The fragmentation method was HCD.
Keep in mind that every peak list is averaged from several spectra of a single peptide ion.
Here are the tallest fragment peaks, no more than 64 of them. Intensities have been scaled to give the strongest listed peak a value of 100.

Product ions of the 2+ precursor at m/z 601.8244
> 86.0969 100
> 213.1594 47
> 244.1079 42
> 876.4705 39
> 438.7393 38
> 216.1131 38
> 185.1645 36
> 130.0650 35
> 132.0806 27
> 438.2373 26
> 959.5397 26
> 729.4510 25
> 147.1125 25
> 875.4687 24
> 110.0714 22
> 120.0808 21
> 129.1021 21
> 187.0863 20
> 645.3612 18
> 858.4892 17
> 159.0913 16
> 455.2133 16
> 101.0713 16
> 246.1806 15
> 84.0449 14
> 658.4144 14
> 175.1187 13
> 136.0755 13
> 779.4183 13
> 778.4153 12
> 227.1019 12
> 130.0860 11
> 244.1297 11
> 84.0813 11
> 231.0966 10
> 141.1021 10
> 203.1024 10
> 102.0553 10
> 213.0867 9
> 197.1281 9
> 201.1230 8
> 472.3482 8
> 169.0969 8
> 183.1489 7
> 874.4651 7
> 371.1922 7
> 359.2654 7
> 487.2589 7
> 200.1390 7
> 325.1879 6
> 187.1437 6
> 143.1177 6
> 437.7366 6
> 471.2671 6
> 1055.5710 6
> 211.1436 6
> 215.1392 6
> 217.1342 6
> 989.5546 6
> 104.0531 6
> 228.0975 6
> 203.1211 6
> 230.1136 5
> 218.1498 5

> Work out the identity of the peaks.
147.1125 y1+ +K
246.1806 y2+ +V
359.2654 y3+ +I
472.3482 y4+ +L
658.4144 y6+ +AD
729.4510 y7+ +A
858.4892 y8+ +E
959.5397 y9+ +T
244.1079 b2+ +GW
129.1021 y1-H2O+
130.0860 y1-NH3+
471.2671 y9-H2O++
216.1131 a2+
371.1922 int. AADL
84.0449 imm. E-H2O
84.0813 imm. K-NH3
86.0969 imm. L/I
102.0553 imm. E
159.0913 imm. W

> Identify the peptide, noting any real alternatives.
GWTEAADLIVK
ID confidence: 0.99

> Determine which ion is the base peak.
The ion at m/z 86.0969 is imm. L/I, corresponding to the immonium ion of leucine or isoleucine.

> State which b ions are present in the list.
b2.